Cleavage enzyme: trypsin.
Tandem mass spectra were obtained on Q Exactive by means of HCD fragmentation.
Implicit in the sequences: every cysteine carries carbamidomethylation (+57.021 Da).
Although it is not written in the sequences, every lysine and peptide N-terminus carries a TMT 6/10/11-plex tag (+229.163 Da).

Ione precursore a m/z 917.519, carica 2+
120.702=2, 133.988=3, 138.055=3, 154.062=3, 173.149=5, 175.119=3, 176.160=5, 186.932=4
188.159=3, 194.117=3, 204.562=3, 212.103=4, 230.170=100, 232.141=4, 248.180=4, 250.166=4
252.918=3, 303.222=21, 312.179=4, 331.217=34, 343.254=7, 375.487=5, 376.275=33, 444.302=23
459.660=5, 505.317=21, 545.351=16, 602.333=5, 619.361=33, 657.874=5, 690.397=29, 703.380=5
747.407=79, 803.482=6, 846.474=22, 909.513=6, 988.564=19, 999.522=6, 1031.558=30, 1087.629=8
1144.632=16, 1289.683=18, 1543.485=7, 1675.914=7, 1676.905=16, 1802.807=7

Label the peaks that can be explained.
- 376.28: y1 +K
- 505.32: y2 +E
- 619.36: y3 +N
- 690.40: y4 +A
- 803.48: y5 +L
- 988.56: y7 +AN
- 1087.63: y8 +V
- 1289.68: y10 +SD
- 331.22: b1 +T
- 444.30: b2 +L
- 545.35: b3 +T
- 747.41: b5 +SD
- 846.47: b6 +V
- 1031.56: b8 +AN
- 1144.63: b9 +L
- 602.33: y3-NH3
- 303.22: a1
- 230.17: tag ion

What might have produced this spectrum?
TLTSDVANLANEK
Assignment confidence: very strong